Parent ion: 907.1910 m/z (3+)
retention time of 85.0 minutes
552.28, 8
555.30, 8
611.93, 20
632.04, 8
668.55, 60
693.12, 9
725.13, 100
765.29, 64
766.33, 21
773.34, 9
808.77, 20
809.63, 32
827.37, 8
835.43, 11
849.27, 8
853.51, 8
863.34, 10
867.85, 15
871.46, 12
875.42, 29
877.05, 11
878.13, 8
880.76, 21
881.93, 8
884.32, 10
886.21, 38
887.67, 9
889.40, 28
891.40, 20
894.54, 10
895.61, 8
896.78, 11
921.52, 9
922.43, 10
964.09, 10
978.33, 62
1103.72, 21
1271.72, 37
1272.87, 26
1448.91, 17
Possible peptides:
* (tmt)-RGPSTPGGK(ac)LILPAPQIPPPNNAR (0.90)
Modifications: a TMT 6/10/11-plex tag on the N-terminus and acetylation on K9
Formula: C119[13C]4H204N35[15N]O33
Error: +0.6 ppm
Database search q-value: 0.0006
Source protein: AT-rich interactive domain-containing protein 2 (ARID2, Q68CP9)
Taxon: Homo sapiens
Marked peaks:
- 725.13: b12(2+)
- 765.29: y7
- 978.33: b17(2+)
- 668.55: y6 or b11(2+)
- 1271.72: y12
- 1272.87: y12 M+1
- 1103.72: y10
- 766.33: y7 M+1
- 611.93: b10(2+)
- 891.40: y16(2+)
- 1448.91: b12
- 922.43: b8-NH3
- 921.52: b8-H2O or b16(2+)
- 693.12: y13(2+)
- 552.28: y10(2+)
- 555.30: b9(2+)

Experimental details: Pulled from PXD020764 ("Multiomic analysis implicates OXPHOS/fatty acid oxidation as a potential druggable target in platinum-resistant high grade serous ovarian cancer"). Taxonomy: Homo sapiens. Conditions of this sample: material: cells; health: high grade serous ovarian cancer; extract: acetyl-lysine peptide enrichment (acetylome); multiplexed conditions: cell line pairs (platinum-sensitive and resistant), carboplatin 8 h, 24 h or vehicle, plus bridge channel. Digest: trypsin. Acquired on Orbitrap Fusion with CID. Fragment tolerance: 0.5 m/z.